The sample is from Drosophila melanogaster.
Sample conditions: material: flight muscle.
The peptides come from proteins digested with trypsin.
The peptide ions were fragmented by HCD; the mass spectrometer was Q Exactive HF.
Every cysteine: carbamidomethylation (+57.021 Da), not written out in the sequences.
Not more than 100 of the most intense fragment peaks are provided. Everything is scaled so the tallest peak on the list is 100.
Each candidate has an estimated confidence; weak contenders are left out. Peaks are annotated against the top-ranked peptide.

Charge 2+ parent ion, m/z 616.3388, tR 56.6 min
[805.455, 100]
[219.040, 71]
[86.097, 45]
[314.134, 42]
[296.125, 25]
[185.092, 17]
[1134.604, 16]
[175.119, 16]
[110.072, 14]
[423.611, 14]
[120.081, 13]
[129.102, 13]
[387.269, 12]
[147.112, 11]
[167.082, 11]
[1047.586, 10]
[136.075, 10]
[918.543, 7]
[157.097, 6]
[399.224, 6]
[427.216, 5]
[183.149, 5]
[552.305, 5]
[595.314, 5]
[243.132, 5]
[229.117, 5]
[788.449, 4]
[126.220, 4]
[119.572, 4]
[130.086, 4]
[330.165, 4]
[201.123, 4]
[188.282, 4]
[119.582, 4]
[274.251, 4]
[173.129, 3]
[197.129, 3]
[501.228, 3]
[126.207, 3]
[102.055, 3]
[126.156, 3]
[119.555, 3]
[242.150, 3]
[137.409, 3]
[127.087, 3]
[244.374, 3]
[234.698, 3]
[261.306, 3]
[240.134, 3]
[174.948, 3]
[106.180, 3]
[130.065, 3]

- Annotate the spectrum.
  86.097: immonium L/I, 102.055: immonium E, 136.075: immonium Y, 157.097: a2, 167.082: b2-H2O, 173.129: SL-CO internal, 175.119: y1, 185.092: b2, 201.123: SL internal, 243.132: EL internal, 296.125: b3-H2O, 314.134: b3, 330.165: SEL internal, 399.224: a4, 427.216: b4, 595.314: y5, 805.455: y7, 918.543: y8, 1047.586: y9, 1134.604: y10

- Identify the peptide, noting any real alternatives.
  PSELPIYGSLR
Conf.: 99%